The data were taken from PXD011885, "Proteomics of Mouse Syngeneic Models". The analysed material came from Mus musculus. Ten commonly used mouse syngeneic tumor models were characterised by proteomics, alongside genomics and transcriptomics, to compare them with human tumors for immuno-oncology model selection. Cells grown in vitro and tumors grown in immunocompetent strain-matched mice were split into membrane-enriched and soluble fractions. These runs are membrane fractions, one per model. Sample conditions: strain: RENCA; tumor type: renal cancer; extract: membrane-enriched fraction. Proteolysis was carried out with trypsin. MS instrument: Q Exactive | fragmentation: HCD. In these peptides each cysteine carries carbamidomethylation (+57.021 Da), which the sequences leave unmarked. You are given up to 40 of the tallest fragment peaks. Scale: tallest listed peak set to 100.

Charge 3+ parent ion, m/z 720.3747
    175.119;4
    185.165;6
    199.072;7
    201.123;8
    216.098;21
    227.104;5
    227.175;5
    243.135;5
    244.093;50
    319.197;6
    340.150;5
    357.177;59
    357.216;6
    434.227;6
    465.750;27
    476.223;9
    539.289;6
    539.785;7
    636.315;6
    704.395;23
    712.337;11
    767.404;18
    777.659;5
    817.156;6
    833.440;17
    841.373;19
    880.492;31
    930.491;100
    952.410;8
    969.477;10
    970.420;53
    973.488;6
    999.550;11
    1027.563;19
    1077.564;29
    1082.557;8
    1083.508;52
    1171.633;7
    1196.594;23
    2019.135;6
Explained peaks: y1 at 175.119 | y8^2+ at 465.750 | y9^2+ at 539.289 | y6 at 704.395 | y7 at 833.440 | y8 at 930.491 | b9 at 969.477 | y9 at 1077.564 | b10 at 1082.557
Assignment: SDPRDPTSLLFPESELSIR 90%
Intensity explained: 32%; Cleavages seen: 6 of 18; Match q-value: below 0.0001; From protein: Zinc transporter ZIP11 (Slc39a11, Q8BWY7); Position in protein: 124-142; Organism: Mus musculus; Neutral mass: 2158.102 Da; Stretches of unproven order: S1-L9, S14-I18
Probably co-isolated: NELLEEFMDTAK (2+), giving b2 at 244.093 | y3 at 319.197 | b3 at 357.177 | y4 at 434.227 | y6 at 712.337 | y8 at 970.420 | y9 at 1083.508 | y10 at 1196.594